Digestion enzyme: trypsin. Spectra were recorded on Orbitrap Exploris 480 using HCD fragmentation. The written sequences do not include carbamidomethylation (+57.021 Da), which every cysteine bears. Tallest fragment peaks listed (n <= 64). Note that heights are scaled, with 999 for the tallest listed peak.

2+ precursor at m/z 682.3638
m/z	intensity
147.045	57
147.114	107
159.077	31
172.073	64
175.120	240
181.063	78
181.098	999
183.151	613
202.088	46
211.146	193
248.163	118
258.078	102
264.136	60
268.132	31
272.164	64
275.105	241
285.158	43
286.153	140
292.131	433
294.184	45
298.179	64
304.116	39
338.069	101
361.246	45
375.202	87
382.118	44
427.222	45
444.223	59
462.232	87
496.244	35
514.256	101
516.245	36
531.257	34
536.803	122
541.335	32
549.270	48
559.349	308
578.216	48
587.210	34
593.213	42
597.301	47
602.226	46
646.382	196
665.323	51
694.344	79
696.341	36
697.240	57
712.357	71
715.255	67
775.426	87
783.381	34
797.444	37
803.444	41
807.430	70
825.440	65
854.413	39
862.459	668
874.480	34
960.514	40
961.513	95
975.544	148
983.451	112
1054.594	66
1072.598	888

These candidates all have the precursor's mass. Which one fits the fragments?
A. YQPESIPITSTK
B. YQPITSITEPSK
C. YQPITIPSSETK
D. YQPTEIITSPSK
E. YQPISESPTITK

Answer E: YQPISESPTITK. In terms of matched b and y ions, the counts are 7 for A, 7 for B, 7 for C, 6 for D and 11 for E.

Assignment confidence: 0.99
Fragment ions:
147.11  y1
248.16  y2
361.25  y3
559.35  y5
646.38  y6
775.43  y7
862.46  y8
975.54  y9
1072.60  y10
536.80  y10²⁺
292.13  b2
541.34  y5-H2O
1054.59  y10-H2O
275.11  b2-NH3
264.14  a2
183.15  internal PI-CO
211.15  internal PI
298.18  internal PIS
304.12  internal SES
427.22  internal PISE
514.26  internal PISES